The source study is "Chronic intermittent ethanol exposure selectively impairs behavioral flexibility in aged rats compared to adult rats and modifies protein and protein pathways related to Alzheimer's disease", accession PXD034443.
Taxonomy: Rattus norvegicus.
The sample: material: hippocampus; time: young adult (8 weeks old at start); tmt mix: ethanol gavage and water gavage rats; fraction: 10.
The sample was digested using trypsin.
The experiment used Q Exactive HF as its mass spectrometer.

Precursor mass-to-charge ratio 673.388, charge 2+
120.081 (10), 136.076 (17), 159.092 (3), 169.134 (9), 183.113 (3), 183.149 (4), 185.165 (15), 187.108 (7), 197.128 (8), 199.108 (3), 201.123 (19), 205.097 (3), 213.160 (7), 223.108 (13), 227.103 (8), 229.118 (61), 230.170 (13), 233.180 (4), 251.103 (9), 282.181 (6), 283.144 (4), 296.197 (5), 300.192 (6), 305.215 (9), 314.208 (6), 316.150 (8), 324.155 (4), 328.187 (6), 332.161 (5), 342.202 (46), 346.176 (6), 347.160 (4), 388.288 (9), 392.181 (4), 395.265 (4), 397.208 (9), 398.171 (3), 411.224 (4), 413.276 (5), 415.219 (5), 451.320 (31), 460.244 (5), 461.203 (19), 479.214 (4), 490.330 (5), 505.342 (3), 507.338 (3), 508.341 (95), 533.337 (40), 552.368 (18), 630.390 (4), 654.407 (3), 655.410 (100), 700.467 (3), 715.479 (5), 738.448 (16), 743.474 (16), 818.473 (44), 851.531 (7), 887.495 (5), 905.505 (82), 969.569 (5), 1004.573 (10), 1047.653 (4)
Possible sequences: {"LDLVSYFGK(+304.21)": 0.99}
Mods: a TMTpro tag on K9
Elemental formula: C58[13C]7H101N11[15N]2O17
Monoisotopic mass: 1344.7614 Da
Backbone bonds with an ion: 7 of 8
Source protein: 2',3'-cyclic-nucleotide 3'-phosphodiesterase (Cnp, P13233)
Position in protein: 235-243
Taxon: Rattus norvegicus
Peak identities:
* 120.081 = immonium F
* 136.076 = immonium Y
* 185.165 = internal LV-CO
* 187.108 = internal VS
* 201.123 = a2
* 205.097 = internal FG
* 213.160 = internal LV
* 223.108 = internal SY-CO
* 229.118 = b2
* 251.103 = internal SY
* 282.181 = internal LVS-H2O
* 300.192 = internal LVS
* 305.215 = tag ion
* 314.208 = a3
* 328.187 = internal DLV
* 342.202 = b3
* 398.171 = internal SYF
* 415.219 = internal DLVS
* 451.320 = y1
* 490.330 = y2-H2O
* 508.341 = y2
* 655.410 = y3
* 818.473 = y4
* 887.495 = y5-H2O
* 905.505 = y5
* 1004.573 = y6